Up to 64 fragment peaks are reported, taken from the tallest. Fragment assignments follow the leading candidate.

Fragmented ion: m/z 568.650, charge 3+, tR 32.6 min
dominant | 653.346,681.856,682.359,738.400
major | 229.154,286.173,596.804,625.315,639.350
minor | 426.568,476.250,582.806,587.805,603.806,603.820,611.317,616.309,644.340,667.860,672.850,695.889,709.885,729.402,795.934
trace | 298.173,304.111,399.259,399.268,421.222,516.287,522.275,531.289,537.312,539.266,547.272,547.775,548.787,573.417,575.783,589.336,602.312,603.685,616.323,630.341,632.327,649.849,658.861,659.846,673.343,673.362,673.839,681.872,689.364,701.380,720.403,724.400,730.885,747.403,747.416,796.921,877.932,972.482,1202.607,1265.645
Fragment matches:
m/z 229.154: y2 +PI
m/z 286.173: y3 +G
m/z 399.259: y4 +I
m/z 747.403: y13++
m/z 795.934: y14++ +P
m/z 298.173: b3 +IPS
m/z 589.336: b5 +YK
m/z 603.806: b10++
m/z 653.346: b11++ +V
m/z 709.885: b12++ +I
m/z 738.400: b13++ +G
m/z 644.340: b11-H2O++
m/z 701.380: b12-NH3++
m/z 729.402: b13-H2O++
m/z 304.111: int TDS
m/z 476.250: int PSYK
Leading candidate: IPSYKWKTDSVIGPI (very strong)
Modifications: none | Chemical formula: C81H126N18O22 | Share of listed intensity explained: 35% | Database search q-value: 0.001 | Protein match: CUB and zona pellucida-like domain-containing protein 1 (Cuzd1, P70412) | Order taken from the database: Y4-K5, W6-S10, P14-I15

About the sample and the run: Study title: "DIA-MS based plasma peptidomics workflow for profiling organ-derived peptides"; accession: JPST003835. In terms of species, the sample is from Mus musculus. Recorded for this sample: material: pancreas; extract: endogenous peptide extract. The peptides went into the measurement without being digested by a protease. Data acquired on timsTOF HT.